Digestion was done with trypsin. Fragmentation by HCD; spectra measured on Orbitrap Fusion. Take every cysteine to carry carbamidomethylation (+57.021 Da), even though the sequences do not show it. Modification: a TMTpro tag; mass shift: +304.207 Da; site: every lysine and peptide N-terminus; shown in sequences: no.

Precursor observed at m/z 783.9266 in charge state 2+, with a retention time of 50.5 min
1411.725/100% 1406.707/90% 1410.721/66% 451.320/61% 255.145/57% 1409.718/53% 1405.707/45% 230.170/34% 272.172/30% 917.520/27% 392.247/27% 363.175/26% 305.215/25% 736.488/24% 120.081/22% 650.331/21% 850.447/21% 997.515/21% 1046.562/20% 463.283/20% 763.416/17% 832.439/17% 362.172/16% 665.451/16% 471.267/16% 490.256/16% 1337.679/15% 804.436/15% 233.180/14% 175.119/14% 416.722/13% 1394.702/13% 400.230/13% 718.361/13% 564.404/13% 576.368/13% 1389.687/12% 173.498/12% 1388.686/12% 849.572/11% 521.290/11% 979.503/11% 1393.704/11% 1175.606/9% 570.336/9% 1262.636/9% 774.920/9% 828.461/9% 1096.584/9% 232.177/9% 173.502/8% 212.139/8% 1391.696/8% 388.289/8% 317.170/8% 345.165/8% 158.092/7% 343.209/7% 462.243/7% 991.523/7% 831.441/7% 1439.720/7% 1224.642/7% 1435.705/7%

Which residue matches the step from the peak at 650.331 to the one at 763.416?
Subtraction gives 113.085, which matches the residue mass of leucine or isoleucine (L/I) (113.084).

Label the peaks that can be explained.
- 175.119: y1
- 272.172: y2
- 343.209: y3
- 400.230: y4
- 471.267: y5
- 570.336: y6
- 804.436: y8
- 917.520: y9
- 1046.562: y10
- 1175.606: y11
- 392.247: b1
- 521.290: b2
- 650.331: b3
- 763.416: b4
- 850.447: b5
- 997.515: b6
- 1096.584: b7
- 1224.642: b9
- 158.092: y1-NH3
- 255.145: y2-NH3
- 832.439: b5-H2O
- 979.503: b6-H2O
- 774.920: prec-H2O 2+
- 120.081: immonium F
- 305.215: tag ion

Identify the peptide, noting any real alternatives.
SEELSFVAGAPR
Probability correct: 0.99

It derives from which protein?
Integrin alpha-7 (Itga7, Q63258), residues 276 to 287.